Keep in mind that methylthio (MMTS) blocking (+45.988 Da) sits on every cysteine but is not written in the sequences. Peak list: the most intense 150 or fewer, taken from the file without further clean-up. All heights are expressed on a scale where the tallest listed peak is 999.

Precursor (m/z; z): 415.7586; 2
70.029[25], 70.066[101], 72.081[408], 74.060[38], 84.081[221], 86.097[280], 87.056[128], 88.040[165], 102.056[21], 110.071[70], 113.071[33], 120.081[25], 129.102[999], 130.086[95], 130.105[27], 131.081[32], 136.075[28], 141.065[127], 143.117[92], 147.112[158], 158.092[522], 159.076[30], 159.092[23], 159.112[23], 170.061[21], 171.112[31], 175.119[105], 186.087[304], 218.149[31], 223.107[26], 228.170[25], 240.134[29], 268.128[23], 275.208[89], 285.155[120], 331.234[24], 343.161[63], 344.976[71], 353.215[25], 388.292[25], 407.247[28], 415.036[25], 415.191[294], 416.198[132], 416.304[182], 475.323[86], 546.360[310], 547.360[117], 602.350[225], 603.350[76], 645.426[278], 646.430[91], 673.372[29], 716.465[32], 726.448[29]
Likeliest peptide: NAVASLKK
Conf.: 0.99
Monoisotopic mass: 829.5022 Da; Error: +0.6 ppm; Bonds covered: 7 of 7; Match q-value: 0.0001; Protein: L-2-aminoadipate reductase (LYS2, P07702); Neutral mass: 829.503 Da; Residues whose order the peaks leave open: none
Identified fragments:
| m/z | ion |
|---|---|
| 72.081 | Imm-V |
| 84.081 | Imm-K-NH3 |
| 86.097 | Imm-L/I |
| 87.056 | a1+ |
| 129.102 | y1-H2O+ |
| 130.086 | y1-NH3+ |
| 130.105 | y1-H2O+ iso1 |
| 131.081 | internal-AS-CO |
| 141.065 | internal-AS-H2O |
| 143.117 | internal-AV-CO |
| 147.112 | y1+ |
| 158.092 | a2+ |
| 159.076 | internal-AS |
| 171.112 | internal-AV |
| 186.087 | b2+ |
| 268.128 | b3-NH3+ |
| 275.208 | y2+ |
| 285.155 | b3+ |
| 388.292 | y3+ |
| 407.247 | precursor-NH3++ |
| 475.323 | y4+ |
| 546.360 | y5+ |
| 547.360 | y5+ iso1 |
| 645.426 | y6+ |
| 646.430 | y6+ iso1 |
| 716.465 | y7+ |

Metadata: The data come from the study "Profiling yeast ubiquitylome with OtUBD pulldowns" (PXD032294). organism=Saccharomyces cerevisiae. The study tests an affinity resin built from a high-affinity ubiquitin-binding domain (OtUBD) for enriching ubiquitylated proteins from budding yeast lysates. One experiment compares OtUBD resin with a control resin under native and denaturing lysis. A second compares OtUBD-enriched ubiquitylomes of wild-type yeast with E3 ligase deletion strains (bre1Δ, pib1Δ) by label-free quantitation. Sample details: material: whole cell lysate, affinity pulldown eluate; medium: YPD; time: mid-exponential phase. Peptides were produced with trypsin as the protease. Spectrometer: Q Exactive.